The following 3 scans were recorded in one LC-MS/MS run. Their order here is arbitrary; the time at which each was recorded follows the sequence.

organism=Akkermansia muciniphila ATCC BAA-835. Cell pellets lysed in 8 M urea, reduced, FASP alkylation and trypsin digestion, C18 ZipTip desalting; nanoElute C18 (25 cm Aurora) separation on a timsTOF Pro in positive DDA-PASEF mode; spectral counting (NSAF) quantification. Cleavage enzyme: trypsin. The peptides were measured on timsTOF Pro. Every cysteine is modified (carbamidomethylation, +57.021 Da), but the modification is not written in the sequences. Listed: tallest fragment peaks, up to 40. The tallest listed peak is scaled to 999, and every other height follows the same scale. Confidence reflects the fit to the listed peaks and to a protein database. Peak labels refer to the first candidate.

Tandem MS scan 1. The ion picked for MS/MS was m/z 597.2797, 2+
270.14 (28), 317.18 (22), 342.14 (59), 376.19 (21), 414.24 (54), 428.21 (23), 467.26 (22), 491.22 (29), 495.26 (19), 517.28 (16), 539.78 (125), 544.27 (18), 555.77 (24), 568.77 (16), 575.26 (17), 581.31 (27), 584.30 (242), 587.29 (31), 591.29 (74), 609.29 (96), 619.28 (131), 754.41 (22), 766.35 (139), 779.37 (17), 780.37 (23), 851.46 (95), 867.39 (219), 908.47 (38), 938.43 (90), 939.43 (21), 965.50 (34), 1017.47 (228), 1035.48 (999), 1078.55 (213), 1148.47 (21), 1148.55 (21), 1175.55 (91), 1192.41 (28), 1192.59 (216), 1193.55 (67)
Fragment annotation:
m/z 1035.48: y9
m/z 1017.47: y9-H2O
m/z 867.39: y7
m/z 766.35: y6
m/z 619.28: y5
m/z 938.43: y8
m/z 1193.55: p
m/z 491.22: y4
m/z 270.14: int. TPA
m/z 428.21: b5
m/z 376.19: y3
m/z 568.77: y10^2+
Candidate: GTPATFQDNSR
Probability correct: 99%
Also possible: none found
Recorded at 8.9 min

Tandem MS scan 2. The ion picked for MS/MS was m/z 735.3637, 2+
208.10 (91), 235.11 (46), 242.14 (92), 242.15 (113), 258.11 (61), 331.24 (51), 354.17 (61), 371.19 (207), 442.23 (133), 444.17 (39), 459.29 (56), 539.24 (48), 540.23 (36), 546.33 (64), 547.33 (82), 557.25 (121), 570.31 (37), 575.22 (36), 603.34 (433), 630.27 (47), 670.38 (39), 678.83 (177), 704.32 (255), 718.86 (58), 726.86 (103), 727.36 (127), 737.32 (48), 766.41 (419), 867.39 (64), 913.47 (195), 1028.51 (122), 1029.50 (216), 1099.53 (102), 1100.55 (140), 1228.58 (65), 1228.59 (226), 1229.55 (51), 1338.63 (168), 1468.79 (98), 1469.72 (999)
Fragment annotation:
m/z 1469.72: p
m/z 603.34: y6
m/z 766.41: y7
m/z 704.32: b6
m/z 371.19: b3
m/z 913.47: y8
m/z 678.83: y12^2+
m/z 1338.63: y12-H2O
m/z 442.23: b4
m/z 727.36: p-NH3^2+ isotope
m/z 1028.51: y9
m/z 557.25: b5
m/z 242.15: b2
m/z 726.86: p-NH3^2+
m/z 1099.53: y10
m/z 1228.58: y11
m/z 867.39: b7
m/z 546.33: y5
m/z 258.11: int. QQ[+0.9840]
m/z 354.17: b3-NH3
m/z 459.29: y4
m/z 539.24: b5-H2O
m/z 444.17: int. QQ[+0.9840]AD
m/z 540.23: b5-NH3
Candidate: LQQ[+0.9840]ADFYGSQALK
Probability correct: 95%
Also possible: none found
Recorded at 15.6 min

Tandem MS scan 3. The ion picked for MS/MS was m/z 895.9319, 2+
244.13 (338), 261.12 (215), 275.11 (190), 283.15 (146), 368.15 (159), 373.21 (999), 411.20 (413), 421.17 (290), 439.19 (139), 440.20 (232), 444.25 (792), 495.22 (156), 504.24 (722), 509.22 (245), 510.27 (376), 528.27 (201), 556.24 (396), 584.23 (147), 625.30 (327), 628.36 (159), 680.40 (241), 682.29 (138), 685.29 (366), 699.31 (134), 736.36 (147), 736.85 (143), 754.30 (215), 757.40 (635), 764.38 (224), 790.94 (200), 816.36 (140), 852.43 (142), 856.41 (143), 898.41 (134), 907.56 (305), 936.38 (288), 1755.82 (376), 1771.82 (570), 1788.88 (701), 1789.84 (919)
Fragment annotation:
m/z 373.21: y3
m/z 444.25: y4
m/z 757.40: y7
m/z 556.24: a5
m/z 510.27: y9^2+
m/z 685.29: b6
m/z 421.17: b4
m/z 754.30: b7-H2O
m/z 628.36: y6
m/z 584.23: b5
Candidate: SADFYTSYVEALAPEK
Probability correct: 90%
Also possible: none found
Recorded at 21.3 min